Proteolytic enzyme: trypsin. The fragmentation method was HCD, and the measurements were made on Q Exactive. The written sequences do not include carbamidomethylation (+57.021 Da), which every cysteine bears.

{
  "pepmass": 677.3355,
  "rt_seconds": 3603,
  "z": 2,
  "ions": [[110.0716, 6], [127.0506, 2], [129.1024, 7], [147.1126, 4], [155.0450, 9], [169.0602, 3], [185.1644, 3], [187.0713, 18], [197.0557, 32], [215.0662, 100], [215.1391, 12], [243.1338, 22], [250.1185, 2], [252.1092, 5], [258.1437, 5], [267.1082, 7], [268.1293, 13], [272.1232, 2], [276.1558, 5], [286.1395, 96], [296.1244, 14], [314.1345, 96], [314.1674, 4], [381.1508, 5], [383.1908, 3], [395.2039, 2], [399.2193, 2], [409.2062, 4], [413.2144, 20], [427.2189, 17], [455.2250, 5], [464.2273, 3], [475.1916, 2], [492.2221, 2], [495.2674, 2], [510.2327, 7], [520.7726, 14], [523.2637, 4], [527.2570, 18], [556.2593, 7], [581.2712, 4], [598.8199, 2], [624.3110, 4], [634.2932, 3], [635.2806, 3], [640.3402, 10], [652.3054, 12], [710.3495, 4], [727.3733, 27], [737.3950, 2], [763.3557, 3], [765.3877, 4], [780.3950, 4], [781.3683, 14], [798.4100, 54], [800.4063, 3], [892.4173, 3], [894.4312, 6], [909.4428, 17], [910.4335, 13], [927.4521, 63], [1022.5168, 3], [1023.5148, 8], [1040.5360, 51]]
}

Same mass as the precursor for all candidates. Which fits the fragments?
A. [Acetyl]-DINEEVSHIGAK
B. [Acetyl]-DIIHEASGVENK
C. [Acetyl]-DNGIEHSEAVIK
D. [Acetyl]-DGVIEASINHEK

(D)
Matched b and y ions per candidate: 2 for A, 2 for B, 2 for C and 16 for D.

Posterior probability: 85%
Peak assignments:
immonium H: 110.0716
y1-H2O: 129.1024
y1: 147.1126
a2: 187.0713
b2-H2O: 197.0557
b2: 215.0662
internal IE-CO: 215.1391
internal IE: 243.1338
internal NH: 252.1092
y2-H2O: 258.1437
internal HE: 267.1082
y2: 276.1558
a3: 286.1395
b3-H2O: 296.1244
b3: 314.1345
internal NHE: 381.1508
y3-H2O: 395.2039
b4-H2O: 409.2062
y3: 413.2144
b4: 427.2189
y8-H2O^2+: 455.2250
y8^2+: 464.2273
y4-NH3: 510.2327
y9^2+: 520.7726
y4: 527.2570
b5: 556.2593
y11^2+: 598.8199
y5: 640.3402
y6-NH3: 710.3495
y6: 727.3733
y7-H2O: 780.3950
y7: 798.4100
y8-H2O: 909.4428
y8-NH3: 910.4335
y8: 927.4521
y9-H2O: 1022.5168
y9-NH3: 1023.5148
y9: 1040.5360